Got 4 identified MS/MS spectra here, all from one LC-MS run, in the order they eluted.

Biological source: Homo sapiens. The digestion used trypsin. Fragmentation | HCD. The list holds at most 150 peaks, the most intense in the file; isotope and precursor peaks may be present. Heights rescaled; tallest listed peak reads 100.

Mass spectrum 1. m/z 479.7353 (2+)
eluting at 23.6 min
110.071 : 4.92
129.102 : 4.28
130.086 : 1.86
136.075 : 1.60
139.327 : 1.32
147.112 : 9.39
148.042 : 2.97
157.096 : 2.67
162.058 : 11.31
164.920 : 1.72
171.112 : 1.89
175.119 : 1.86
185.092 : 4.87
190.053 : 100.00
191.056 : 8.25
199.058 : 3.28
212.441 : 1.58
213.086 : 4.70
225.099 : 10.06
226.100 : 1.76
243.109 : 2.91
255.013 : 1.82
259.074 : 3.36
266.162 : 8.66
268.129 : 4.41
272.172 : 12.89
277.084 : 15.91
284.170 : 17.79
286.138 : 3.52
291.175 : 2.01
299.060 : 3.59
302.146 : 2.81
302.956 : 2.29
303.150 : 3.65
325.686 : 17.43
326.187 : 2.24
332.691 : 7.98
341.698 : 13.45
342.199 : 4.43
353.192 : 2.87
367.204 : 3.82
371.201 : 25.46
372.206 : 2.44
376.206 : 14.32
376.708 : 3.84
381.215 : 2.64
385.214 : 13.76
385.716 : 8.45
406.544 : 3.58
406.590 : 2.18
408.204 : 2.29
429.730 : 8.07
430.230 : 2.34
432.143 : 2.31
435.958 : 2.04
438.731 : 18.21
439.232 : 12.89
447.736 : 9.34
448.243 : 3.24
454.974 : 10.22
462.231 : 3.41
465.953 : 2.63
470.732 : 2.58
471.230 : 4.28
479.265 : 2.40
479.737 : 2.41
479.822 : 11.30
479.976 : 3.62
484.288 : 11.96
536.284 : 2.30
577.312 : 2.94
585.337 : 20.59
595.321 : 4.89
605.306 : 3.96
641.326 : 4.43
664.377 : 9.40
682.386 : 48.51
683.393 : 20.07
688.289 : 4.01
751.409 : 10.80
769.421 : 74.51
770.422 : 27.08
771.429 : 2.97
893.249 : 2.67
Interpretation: [+42.0106]-M[+15.9949]SPTISHK [99%]
Elemental formula: C40H67N11O14S; Mass error: -3.0 ppm
Interpreted peaks: b1 190.053; y7 769.421; y6 682.386; y7 M+1 770.422; y3 371.201; y5 585.337; y6 M+1 683.393; y2 284.170; b2 277.084; y7-H2O++ 376.206; y7++ 385.214; y6++ 341.698; internal TISH 439.232; y4 484.288; a1 162.058; y7-H2O 751.409; internal SH 225.099; y6-H2O 664.377; y1 147.112; parent-CH4SO++ 447.736; y2-H2O 266.162; y7++ M+1 385.716; b1 M+1 191.056; y6-H2O++ 332.691; immonium H 110.071; internal SP 185.092; b2-CH4SO 213.086; y6++ M+1 342.199; internal SPT-H2O 268.129; y1-H2O 129.102; parent-NH3++ 471.230; y7-H2O++ M+1 376.708; internal SPT 286.138; b2-H2O 259.074; y7 M+2 771.429; y3-H2O 353.192; internal SP-CO 157.096; parent-H2O++ 470.732; y3 M+1 372.206; parent++ 479.737; internal PTISH 536.284; y1-NH3 130.086; internal SH M+1 226.100

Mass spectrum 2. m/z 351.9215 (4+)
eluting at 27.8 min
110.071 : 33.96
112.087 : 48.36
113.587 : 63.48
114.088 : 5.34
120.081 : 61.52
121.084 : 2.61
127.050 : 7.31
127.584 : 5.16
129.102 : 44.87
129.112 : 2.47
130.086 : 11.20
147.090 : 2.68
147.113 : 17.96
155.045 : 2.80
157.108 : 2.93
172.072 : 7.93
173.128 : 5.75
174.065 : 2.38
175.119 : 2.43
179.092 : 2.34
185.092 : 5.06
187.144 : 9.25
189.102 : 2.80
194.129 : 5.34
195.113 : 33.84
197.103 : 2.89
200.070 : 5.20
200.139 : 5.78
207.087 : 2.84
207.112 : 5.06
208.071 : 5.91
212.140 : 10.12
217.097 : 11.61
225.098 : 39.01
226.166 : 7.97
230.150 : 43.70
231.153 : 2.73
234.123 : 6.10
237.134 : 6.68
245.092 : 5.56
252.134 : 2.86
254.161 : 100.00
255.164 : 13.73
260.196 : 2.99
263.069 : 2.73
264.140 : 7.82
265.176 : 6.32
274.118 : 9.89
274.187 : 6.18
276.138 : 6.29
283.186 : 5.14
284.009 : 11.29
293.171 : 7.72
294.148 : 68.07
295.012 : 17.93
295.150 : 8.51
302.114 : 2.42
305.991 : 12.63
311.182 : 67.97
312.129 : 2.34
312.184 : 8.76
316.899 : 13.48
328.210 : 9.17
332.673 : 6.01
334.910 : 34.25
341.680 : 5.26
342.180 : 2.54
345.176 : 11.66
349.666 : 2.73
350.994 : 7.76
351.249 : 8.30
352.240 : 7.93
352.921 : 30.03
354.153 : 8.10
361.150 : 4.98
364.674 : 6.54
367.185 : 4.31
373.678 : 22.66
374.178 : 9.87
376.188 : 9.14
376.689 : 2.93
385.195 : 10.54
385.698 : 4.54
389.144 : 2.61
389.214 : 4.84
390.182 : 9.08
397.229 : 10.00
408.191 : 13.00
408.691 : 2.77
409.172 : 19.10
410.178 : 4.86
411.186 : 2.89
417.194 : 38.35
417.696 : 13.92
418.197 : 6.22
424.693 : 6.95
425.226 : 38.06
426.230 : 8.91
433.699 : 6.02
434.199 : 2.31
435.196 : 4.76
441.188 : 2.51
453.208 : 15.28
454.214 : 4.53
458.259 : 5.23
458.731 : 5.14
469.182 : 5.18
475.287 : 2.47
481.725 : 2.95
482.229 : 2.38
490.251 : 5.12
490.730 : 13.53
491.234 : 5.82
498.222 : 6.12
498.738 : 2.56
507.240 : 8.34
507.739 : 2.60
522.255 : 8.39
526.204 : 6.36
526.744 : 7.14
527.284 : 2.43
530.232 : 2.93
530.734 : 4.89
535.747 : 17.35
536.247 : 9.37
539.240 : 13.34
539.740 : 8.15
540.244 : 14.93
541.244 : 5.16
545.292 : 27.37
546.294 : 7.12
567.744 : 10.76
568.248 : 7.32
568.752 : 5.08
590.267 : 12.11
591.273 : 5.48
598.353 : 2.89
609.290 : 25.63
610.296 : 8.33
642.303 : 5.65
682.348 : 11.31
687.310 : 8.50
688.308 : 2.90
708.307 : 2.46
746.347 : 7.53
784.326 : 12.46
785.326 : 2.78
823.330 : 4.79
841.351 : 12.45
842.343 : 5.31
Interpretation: RPGNFSHSLDM[+15.9949]K [99%]
Elemental formula: C59H93N19O19S; Mass error: -3.3 ppm
Interpreted peaks: b2 254.161; y2 294.148; b3 311.182; immonium F 120.081; immonium R-NH3 112.087; y1-H2O 129.102; y2-CH4SO 230.150; internal SH 225.098; y7++ 417.194; b4 425.226; immonium H 110.071; y5-CH4SO 545.292; y5 609.290; y6++ 373.678; y3 409.172; y1 147.113; internal HSLD 453.208; y7++ M+1 417.696; b2 M+1 255.164; y8++ 490.730; y9-NH3++ 539.240; y3-CH4SO 345.176; y6-CH4SO 682.348; y1-NH3 130.086; y10-NH3++ 567.744; y7-CH4SO++ 385.195; a4 397.229; y6++ M+1 374.178; b7-NH3++ 390.182; b4 M+1 426.230; b3 M+1 312.184; y2 M+1 295.150; y4 522.255; y5 M+1 610.296; y9-NH3++ M+1 539.740; a2 226.166; internal GN 172.072; b3-H2O 293.171; y6 746.347; y10-NH3++ M+1 568.248; y5-CH4SO M+1 546.294; b2-NH3 237.134; y6-H2O++ 364.674; y2-H2O 276.138; y7++ M+2 418.197; b8-NH3++ 433.699; y8++ M+1 491.234; b6-NH3 642.303; y6-CH4SO++ 341.680; y4-CH4SO 458.259; b2++ 127.584; a3 283.186; y8-CH4SO++ 458.731; y10-NH3++ M+2 568.752; y3 M+1 410.178; y7-CH4SO++ M+1 385.698; internal HSLD M+1 454.214; y8-H2O++ 481.725; internal SH-CO 197.103; internal SH-H2O 207.087; y2-CH4SO M+1 231.153; internal DM[+15.9949] 263.069; b3-H2O++ 147.090; immonium F M+1 121.084; y6-CH4SO++ M+1 342.180; a1 129.112; y8-H2O++ M+1 482.229; internal SHS 312.129; b8-NH3++ M+1 434.199

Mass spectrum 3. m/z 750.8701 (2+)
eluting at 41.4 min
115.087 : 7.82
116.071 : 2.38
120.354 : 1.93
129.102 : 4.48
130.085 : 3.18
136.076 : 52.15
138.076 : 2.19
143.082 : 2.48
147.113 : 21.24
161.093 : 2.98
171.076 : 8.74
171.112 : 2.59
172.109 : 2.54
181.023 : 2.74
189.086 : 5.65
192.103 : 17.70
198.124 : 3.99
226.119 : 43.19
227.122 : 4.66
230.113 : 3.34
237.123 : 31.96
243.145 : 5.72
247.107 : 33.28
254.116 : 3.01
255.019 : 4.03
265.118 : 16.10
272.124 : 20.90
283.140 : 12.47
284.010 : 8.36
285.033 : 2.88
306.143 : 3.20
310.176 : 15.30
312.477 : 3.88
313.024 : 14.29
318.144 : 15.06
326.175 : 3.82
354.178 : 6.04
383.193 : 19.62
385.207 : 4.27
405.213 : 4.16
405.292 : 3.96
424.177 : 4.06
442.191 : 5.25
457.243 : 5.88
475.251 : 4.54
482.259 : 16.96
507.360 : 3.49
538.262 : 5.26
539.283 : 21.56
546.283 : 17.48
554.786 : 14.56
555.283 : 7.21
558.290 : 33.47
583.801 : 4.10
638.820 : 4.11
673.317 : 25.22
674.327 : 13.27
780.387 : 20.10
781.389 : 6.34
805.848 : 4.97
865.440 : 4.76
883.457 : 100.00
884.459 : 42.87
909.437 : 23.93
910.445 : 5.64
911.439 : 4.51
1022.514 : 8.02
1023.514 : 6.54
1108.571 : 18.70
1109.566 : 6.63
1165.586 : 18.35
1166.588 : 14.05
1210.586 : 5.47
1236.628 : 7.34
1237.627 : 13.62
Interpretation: YTAGPQPLN[+0.9840]TFYK [99%]
Elemental formula: C71H101N15O21; Mass error: -2.7 ppm
Interpreted peaks: y7 883.457; immonium Y 136.076; internal PQ 226.119; y7 M+1 884.459; y4 558.290; b2-H2O 247.107; a2 237.123; y5 673.317; y1 147.113; y9 1108.571; y10 1165.586; b2 265.118; y2 310.176; b3-H2O 318.144; y9++ 554.786; y10 M+1 1166.588; internal GPQ 283.140; y11 1236.628; y9++ M+1 555.283; y9 M+1 1109.566; internal AGPQ 354.178; y3 457.243; y7-H2O 865.440; internal PQ M+1 227.122; y1-H2O 129.102; internal PQ-CO 198.124; internal TAG 230.113; y1-NH3 130.085

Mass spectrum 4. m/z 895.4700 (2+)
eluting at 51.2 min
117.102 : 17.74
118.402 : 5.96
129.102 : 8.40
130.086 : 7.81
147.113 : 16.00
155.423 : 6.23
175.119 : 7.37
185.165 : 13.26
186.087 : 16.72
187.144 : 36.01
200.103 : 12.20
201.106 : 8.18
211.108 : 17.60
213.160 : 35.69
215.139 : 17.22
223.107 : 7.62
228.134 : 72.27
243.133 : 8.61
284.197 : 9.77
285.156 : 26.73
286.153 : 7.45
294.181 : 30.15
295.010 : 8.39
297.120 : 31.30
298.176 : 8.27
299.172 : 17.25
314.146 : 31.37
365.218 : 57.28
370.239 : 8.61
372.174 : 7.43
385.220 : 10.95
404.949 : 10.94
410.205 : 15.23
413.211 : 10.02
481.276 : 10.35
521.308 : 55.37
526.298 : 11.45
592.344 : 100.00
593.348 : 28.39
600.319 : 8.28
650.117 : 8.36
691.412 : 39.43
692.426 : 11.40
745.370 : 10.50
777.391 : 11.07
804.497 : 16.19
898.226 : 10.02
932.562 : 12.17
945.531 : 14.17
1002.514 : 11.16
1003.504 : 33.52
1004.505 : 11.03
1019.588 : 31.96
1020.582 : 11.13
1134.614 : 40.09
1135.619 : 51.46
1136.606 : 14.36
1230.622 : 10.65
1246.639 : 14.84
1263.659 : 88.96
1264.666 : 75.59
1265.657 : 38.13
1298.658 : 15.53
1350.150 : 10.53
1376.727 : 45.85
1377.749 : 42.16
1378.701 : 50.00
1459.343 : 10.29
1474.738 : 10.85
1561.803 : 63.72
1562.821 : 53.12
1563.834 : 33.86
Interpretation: VQGGALEDSQLVAGVAFK with an M+1 precursor [90%]
Elemental formula: C79H129N21O26
Interpreted peaks: y6 592.344; y12 1263.659; y12 M+1 1264.666; b2 228.134; y3 365.218; y5 521.308; y11 M+1 1135.619; y11 1134.614; y7 691.412; internal LV 213.160; y10 1019.588; internal QGGA 314.146; y2 294.181; y6 M+1 593.348; b3 285.156; b2-NH3 211.108; internal GGAL 299.172; internal LE-CO 215.139; internal QG 186.087; y8 804.497; y1 147.113; y12-NH3 1246.639; internal LV-CO 185.165; y9 932.562; b6 526.298; a5 385.220; b5 413.211; internal LVA 284.197; internal LE 243.133; y1-H2O 129.102; y1-NH3 130.086